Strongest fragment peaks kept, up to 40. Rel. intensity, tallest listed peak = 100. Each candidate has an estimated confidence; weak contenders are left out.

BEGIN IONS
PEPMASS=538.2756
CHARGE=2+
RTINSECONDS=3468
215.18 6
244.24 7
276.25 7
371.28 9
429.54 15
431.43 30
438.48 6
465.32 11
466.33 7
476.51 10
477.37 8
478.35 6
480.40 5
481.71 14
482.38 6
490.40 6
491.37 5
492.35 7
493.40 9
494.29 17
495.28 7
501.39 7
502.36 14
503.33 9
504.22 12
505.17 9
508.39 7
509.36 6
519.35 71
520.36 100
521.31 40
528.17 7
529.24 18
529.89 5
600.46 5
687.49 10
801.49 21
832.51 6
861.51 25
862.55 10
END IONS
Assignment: ITC(pam)SGDALPK
Match probability: 90%
PTMs: propionamide on C3; Monoisotopic mass: 1074.5379 Da; Precursor error: -1.2 ppm; Bond coverage: 5 of 9; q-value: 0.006; Measured neutral mass: 1074.537 Da
Ions assigned: y2 = 244.24 | y6 = 600.46 | y7 = 687.49 | y8 = 861.51 | y8++ = 431.43 | y9++ = 481.71 | b2 = 215.18 | b4 = 476.51 | b8 = 832.51 | b3-H2O = 371.28 | p-H2O++ = 529.24 | y8 13C = 862.55

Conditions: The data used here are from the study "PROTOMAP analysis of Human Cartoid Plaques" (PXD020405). Organism of origin: Homo sapiens. The sample: material: carotid atherosclerotic plaque tissue; clinical group: carotid atherosclerosis; method: SDS-PAGE in-gel tryptic digest, label-free LC-MS/MS; fraction: gel band 18. Peptides were generated by digestion with trypsin. MS2 fragmentation method: CID. Low-resolution MS/MS; allow 0.5 m/z on fragment masses.